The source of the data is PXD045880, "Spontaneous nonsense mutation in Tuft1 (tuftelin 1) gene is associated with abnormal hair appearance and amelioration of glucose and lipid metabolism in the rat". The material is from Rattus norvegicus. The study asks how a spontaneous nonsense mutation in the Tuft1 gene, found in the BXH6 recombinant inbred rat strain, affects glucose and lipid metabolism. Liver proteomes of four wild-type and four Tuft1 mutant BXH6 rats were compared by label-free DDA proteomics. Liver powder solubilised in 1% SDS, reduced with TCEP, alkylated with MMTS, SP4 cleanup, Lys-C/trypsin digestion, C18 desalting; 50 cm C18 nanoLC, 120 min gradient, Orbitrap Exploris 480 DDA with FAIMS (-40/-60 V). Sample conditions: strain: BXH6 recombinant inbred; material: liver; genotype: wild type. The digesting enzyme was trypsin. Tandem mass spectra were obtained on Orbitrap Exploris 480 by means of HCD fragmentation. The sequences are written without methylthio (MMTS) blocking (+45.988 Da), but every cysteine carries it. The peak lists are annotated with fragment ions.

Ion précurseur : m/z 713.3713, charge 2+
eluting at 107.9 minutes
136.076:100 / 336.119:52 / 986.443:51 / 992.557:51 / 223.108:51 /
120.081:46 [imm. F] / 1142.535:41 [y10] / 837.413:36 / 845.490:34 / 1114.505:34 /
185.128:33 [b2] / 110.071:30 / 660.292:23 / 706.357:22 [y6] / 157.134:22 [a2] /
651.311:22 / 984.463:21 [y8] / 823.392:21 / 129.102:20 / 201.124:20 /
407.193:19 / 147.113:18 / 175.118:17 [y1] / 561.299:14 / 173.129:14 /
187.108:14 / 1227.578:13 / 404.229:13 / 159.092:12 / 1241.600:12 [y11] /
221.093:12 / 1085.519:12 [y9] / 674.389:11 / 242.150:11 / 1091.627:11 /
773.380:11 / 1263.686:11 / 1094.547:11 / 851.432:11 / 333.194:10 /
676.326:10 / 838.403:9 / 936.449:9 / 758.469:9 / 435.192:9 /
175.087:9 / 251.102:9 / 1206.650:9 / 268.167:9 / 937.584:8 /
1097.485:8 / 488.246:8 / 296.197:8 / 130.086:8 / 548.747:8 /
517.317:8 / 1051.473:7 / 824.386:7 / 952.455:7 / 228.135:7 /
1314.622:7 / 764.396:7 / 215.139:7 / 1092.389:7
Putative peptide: ALVGTFMSALEMR
Assignment confidence: 0.99
Close rivals: n/a
Modifications: none | Elemental formula: C62H104N16O18S2 | Share of listed intensity explained: 19% | Protein's organism: Rattus norvegicus | Residues whose order the peaks leave open: A1-L2, F6-M7, S8-M12